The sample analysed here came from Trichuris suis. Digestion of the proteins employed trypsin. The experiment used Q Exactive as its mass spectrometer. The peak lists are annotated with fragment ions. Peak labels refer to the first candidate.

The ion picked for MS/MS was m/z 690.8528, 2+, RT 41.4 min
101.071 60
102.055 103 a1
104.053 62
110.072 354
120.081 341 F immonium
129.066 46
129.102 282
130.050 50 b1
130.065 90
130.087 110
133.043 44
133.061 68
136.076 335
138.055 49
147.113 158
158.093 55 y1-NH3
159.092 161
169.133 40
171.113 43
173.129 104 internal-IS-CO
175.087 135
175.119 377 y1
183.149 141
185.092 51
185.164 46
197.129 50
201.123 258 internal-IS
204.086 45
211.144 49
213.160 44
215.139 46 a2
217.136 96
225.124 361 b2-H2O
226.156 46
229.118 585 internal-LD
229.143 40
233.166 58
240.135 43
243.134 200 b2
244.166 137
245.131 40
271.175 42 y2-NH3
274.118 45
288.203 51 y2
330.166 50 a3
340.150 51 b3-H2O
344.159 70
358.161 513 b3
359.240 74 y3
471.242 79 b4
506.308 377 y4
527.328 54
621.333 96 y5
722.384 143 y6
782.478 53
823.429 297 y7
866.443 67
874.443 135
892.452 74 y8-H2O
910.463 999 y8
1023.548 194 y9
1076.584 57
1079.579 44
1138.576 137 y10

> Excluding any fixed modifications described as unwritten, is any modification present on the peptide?
Yes, modified as follows: acetylation on the N-terminus.

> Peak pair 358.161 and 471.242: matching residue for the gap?
It works out to 113.081, which fits leucine or isoleucine (L/I) (residue mass 113.084).

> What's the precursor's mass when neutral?
It comes to 1379.691 Da, via (m/z − 1.00728) × 2.

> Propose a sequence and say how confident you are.
#1 [Acetyl]-SLDISTTDFALR	near certain, 99%

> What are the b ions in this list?
b1, b2, b3 and b4.

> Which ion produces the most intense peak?
The ion y8 accounts for m/z 910.463: the last 8 residues (STTDFALR), charge 1+.